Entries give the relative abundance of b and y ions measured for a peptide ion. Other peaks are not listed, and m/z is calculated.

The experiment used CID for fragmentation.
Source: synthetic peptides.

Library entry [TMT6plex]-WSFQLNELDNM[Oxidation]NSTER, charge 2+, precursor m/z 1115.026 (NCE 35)
416.25 -> I=103 "b1"
492.24 -> I=31 "y4"
503.28 -> I=93 "b2"
606.28 -> I=41 "y5"
650.35 -> I=113 "b3"
778.41 -> I=268 "b4"
863.89 -> I=41 "y14²⁺"
867.36 -> I=546 "y7"
891.49 -> I=227 "b5"
982.39 -> I=103 "y8"
1005.54 -> I=175 "b6"
1095.47 -> I=82 "y9"
1134.58 -> I=237 "b7"
1224.52 -> I=41 "y10"
1247.66 -> I=175 "b8"
1338.56 -> I=113 "y11"
1362.69 -> I=999 "b9"
1451.64 -> I=93 "y12"
1476.73 -> I=62 "b10"
1579.70 -> I=51 "y13"
1623.77 -> I=10 "b11"
1726.77 -> I=41 "y14"
1737.81 -> I=21 "b12"
1813.80 -> I=82 "y15"

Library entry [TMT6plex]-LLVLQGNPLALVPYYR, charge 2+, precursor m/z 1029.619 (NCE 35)
338.18 -> I=10 "y2"
343.25 -> I=180 "b1"
456.34 -> I=390 "b2"
501.25 -> I=20 "y3"
555.41 -> I=480 "b3"
598.30 -> I=999 "y4"
668.49 -> I=320 "b4"
697.37 -> I=290 "y5"
796.55 -> I=350 "b5"
810.45 -> I=190 "y6"
853.57 -> I=150 "b6"
881.49 -> I=180 "y7"
967.61 -> I=579 "b7"
994.57 -> I=30 "y8"
1064.67 -> I=40 "b8"
1091.62 -> I=589 "y9"
1177.75 -> I=180 "b9"
1205.67 -> I=150 "y10"
1248.79 -> I=290 "b10"
1262.69 -> I=579 "y11"
1361.87 -> I=360 "b11"
1390.75 -> I=330 "y12"
1460.94 -> I=659 "b12"
1503.83 -> I=430 "y13"
1602.90 -> I=210 "y14"
1715.98 -> I=150 "y15"
1884.12 -> I=20 "b15"

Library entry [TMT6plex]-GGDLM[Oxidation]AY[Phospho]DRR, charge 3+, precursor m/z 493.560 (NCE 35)
166.11 -> I=549 "y2²⁺"
175.12 -> I=100 "y1"
223.63 -> I=90 "y3²⁺"
287.19 -> I=10 "b1"
331.22 -> I=100 "y2"
345.14 -> I=30 "y4²⁺"
380.66 -> I=130 "y5²⁺"
446.25 -> I=160 "y3"
454.18 -> I=210 "y6²⁺"
459.24 -> I=999 "b3"
510.72 -> I=909 "y7²⁺"
572.32 -> I=440 "b4"
652.78 -> I=160 "b9²⁺"
689.28 -> I=160 "y4"
719.36 -> I=80 "b5"
760.31 -> I=210 "y5"
790.40 -> I=40 "b6"
907.35 -> I=10 "y6"
1033.43 -> I=30 "b7"
1148.45 -> I=270 "b8"

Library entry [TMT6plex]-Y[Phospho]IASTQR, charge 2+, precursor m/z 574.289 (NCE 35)
175.12 -> I=460 "y1"
246.13 -> I=110 "y4²⁺"
281.65 -> I=40 "y5²⁺"
303.18 -> I=250 "y2"
338.19 -> I=30 "y6²⁺"
404.23 -> I=460 "y3"
473.20 -> I=999 "b1"
491.26 -> I=340 "y4"
562.29 -> I=929 "y5"
586.28 -> I=310 "b2"
657.32 -> I=899 "b3"
675.38 -> I=559 "y6"
744.35 -> I=260 "b4"
845.40 -> I=140 "b5"
973.46 -> I=589 "b6"

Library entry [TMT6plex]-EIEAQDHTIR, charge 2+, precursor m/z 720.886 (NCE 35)
359.21 -> I=140 "b1"
389.25 -> I=20 "y3"
472.30 -> I=70 "b2"
526.31 -> I=999 "y4"
577.29 -> I=90 "b8²⁺"
601.34 -> I=170 "b3"
633.83 -> I=40 "b9²⁺"
641.34 -> I=40 "y5"
672.38 -> I=90 "b4"
769.40 -> I=20 "y6"
800.44 -> I=70 "b5"
840.43 -> I=100 "y7"
915.46 -> I=939 "b6"
969.47 -> I=80 "y8"
1052.52 -> I=20 "b7"
1082.56 -> I=110 "y9"
1153.57 -> I=20 "b8"
1266.65 -> I=40 "b9"

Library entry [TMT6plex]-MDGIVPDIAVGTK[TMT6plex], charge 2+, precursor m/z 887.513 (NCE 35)
361.21 -> I=130 "b1"
376.28 -> I=430 "y1"
476.24 -> I=999 "b2"
477.32 -> I=260 "y2"
515.31 -> I=40 "y8²⁺"
533.26 -> I=90 "b3"
534.34 -> I=310 "y3"
564.84 -> I=20 "y9²⁺"
633.41 -> I=140 "y4"
646.34 -> I=340 "b4"
649.90 -> I=30 "y11²⁺"
704.45 -> I=110 "y5"
707.41 -> I=70 "y12²⁺"
745.41 -> I=559 "b5"
817.53 -> I=400 "y6"
842.46 -> I=140 "b6"
932.56 -> I=50 "y7"
957.49 -> I=370 "b7"
1029.61 -> I=709 "y8"
1070.58 -> I=90 "b8"
1128.68 -> I=230 "y9"
1141.61 -> I=80 "b9"
1240.68 -> I=130 "b10"
1241.77 -> I=110 "y10"
1297.70 -> I=30 "b11"
1298.79 -> I=889 "y11"
1398.75 -> I=140 "b12"
1413.82 -> I=80 "y12"

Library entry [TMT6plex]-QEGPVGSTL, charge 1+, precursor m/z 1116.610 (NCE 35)
358.23 -> I=250 "b1"
487.27 -> I=849 "b2"
544.29 -> I=440 "b3"
573.32 -> I=70 "y6"
630.35 -> I=80 "y7"
641.35 -> I=180 "b4"
740.41 -> I=999 "b5"
759.39 -> I=50 "y8"
797.44 -> I=569 "b6"
884.47 -> I=639 "b7"
985.52 -> I=539 "b8"

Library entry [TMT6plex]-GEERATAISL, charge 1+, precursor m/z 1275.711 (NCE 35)
416.23 -> I=50 "b2"
545.28 -> I=90 "b3"
701.38 -> I=180 "b4"
731.44 -> I=430 "y7"
772.42 -> I=50 "b5"
860.48 -> I=999 "y8"
873.46 -> I=50 "b6"
944.50 -> I=110 "b7"
989.53 -> I=20 "y9"
1057.58 -> I=200 "b8"
1144.62 -> I=260 "b9"

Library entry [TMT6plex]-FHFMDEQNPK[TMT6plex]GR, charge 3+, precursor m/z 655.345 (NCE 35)
232.14 -> I=10 "y2"
331.19 -> I=20 "b3²⁺"
343.73 -> I=70 "y4²⁺"
377.24 -> I=90 "b1"
400.75 -> I=50 "y5²⁺"
454.22 -> I=40 "b5²⁺"
464.78 -> I=110 "y6²⁺"
514.30 -> I=80 "b2"
518.74 -> I=30 "b6²⁺"
529.30 -> I=999 "y7²⁺"
582.77 -> I=60 "b7²⁺"
586.81 -> I=30 "y8²⁺"
589.40 -> I=20 "y3"
639.79 -> I=80 "b8²⁺"
661.37 -> I=40 "b3"
686.45 -> I=70 "y4"
688.32 -> I=20 "b9²⁺"
725.87 -> I=140 "y10²⁺"
792.41 -> I=40 "b4"
794.40 -> I=320 "y11²⁺"
800.49 -> I=30 "y5"
866.95 -> I=20 "b10²⁺"
895.46 -> I=120 "b11²⁺"
907.43 -> I=390 "b5"
928.55 -> I=20 "y6"
1036.48 -> I=70 "b6"
1057.60 -> I=20 "y7"
1278.58 -> I=20 "b8"

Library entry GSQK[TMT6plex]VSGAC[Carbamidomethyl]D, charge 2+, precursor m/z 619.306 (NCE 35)
294.08 -> I=519 "y2"
365.11 -> I=120 "y3"
422.13 -> I=180 "y4"
437.25 -> I=20 "b7²⁺"
472.77 -> I=70 "b8²⁺"
483.25 -> I=30 "y7²⁺"
509.17 -> I=589 "y5"
547.28 -> I=140 "y8²⁺"
552.79 -> I=999 "b9²⁺"
590.80 -> I=40 "y9²⁺"
608.23 -> I=170 "y6"
630.38 -> I=240 "b4"
729.45 -> I=859 "b5"
816.48 -> I=500 "b6"
873.50 -> I=210 "b7"
944.54 -> I=749 "b8"
965.49 -> I=70 "y7"